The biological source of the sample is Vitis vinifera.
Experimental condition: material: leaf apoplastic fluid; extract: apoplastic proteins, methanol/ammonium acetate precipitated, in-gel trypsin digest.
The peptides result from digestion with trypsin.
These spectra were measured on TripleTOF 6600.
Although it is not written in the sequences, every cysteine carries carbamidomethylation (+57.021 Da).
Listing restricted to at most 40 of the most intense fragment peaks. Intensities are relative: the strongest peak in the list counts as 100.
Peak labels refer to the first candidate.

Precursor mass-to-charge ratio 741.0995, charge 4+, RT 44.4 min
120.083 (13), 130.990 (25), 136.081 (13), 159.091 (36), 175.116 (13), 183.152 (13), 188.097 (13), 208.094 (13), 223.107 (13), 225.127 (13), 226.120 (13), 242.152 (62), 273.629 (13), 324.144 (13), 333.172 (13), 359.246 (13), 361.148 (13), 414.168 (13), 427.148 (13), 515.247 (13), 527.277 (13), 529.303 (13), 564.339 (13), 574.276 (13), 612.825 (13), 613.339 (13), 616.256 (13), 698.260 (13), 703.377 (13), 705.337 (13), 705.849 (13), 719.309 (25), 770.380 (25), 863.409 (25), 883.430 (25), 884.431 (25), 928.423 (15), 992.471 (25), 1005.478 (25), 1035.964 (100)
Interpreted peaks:
  175.116 y1
  612.825 y9 2+
  705.849 y11 2+
  770.380 y12 2+
  863.409 y14 2+
  992.471 y16 2+
  1035.964 y17 2+
  242.152 b2
  705.337 b6
  225.127 b2-NH3
  574.276 b5-NH3
  361.148 internal-MTQ
  159.091 imm W
Assignment: IQYSVNWSEEGEEADKEYMTQIRR
Confidence: very likely
Modified residues: none
Calculated monoisotopic mass: 2960.3611 Da
Bond coverage: 9 of 23